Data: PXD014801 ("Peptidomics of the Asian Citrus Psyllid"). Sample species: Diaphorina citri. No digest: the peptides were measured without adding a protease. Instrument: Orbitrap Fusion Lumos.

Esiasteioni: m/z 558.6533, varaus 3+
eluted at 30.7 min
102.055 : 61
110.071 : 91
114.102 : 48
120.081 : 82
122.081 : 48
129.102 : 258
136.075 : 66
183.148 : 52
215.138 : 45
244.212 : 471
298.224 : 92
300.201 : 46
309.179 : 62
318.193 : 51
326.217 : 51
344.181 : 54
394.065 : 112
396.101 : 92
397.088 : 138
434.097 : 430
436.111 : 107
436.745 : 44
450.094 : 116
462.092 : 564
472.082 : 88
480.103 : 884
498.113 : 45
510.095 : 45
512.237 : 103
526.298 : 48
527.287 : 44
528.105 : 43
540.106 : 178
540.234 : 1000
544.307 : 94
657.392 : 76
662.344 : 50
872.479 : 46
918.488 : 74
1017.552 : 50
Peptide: KSLNTIVEEANKLSK
Confidence: tentative, 60%
Interpreted peaks:
* 102.06 = immonium E
* 129.10 = y1-18
* 526.30 = b5-18
* 527.29 = b5-17
* 544.31 = b5
* 657.39 = b6
* 918.49 = y8
* 1017.55 = y9